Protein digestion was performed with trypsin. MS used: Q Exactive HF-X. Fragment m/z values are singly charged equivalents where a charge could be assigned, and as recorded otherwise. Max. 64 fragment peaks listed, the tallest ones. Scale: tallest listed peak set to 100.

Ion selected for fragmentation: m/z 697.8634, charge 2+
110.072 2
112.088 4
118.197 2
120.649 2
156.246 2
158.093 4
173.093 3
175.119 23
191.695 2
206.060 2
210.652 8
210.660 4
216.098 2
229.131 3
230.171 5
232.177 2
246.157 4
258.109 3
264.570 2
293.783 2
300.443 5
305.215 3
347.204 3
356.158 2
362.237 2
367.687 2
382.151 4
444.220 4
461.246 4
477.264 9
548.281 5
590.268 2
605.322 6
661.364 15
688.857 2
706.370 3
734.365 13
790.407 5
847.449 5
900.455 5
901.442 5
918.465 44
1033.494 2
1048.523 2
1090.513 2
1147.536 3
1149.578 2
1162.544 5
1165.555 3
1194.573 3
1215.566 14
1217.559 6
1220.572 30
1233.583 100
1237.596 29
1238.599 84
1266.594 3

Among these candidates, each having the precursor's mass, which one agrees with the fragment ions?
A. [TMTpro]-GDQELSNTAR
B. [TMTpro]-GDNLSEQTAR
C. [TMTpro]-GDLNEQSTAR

(A)
Matching b and y ions: 16 for A, 9 for B and 9 for C.

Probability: 0.99
Peak annotations: y_8 918.465 | y_1 175.119 | y_6 661.364 | b_4 734.365 | b_2 477.264 | b_3 605.322 | y_8-NH3 901.442 | y_8-H2O 900.455 | y_7 790.407 | b_5 847.449 | y_5 548.281 | R-NH3 immonium 112.088 | y_4-NH3 444.220 | y_1-NH3 158.093 | y_2 246.157 | y_4 461.246 | a_4 706.370 | whole tag 305.215 | y_3 347.204 | y_2-NH3 229.131 | y_9 1033.494 | b_1 362.237 | b_7 1048.523 | parent-H2O++ 688.857 | b_8 1149.578